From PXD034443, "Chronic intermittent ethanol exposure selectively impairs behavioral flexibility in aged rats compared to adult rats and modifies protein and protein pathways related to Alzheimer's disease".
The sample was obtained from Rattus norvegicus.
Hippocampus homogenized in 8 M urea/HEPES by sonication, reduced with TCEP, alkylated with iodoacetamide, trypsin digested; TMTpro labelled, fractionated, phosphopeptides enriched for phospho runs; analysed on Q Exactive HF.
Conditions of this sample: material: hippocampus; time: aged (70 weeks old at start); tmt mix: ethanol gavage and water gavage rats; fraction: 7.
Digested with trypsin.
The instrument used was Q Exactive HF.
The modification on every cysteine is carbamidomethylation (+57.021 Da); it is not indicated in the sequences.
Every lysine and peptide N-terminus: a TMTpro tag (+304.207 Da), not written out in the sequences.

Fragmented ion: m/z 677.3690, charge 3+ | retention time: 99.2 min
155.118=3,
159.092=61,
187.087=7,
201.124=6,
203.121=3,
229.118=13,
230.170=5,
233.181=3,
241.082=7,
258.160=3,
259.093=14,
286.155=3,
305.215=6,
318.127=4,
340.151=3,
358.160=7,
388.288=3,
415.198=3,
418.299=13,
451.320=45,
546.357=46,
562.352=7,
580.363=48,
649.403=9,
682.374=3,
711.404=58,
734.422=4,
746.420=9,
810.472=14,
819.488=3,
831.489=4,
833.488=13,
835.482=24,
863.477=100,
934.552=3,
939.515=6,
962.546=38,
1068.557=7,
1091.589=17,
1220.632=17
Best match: LQMWVEEVMEK
Conf.: 99%
Share of listed intensity explained: 91%
Backbone bonds with an ion: 9 of 10
Source protein: Pcyox1l protein (Pcyox1l, B5DEI0)
Stretches of unproven order: M3-W4
Fragment assignments:
- 863.477: b4
- 159.092: imm(W)
- 711.404: y3
- 580.363: y2
- 546.357: b2
- 451.320: y1
- 962.546: b5
- 835.482: a4
- 1091.589: b6
- 1220.632: b7
- 810.472: y4
- 259.093: internal-EE
- 418.299: b1
- 229.118: internal-VE
- 649.403: a3
- 358.160: internal-VEE
- 562.352: y2-H2O
- 1068.557: y6
- 241.082: internal-EE-H2O
- 939.515: y5
- 201.124: internal-VE-CO
- 305.215: whole tag
- 318.127: internal-MW
- 258.160: internal-WV-CO
- 934.552: a5
- 415.198: internal-WVE
- 286.155: internal-WV
- 340.151: internal-VEE-H2O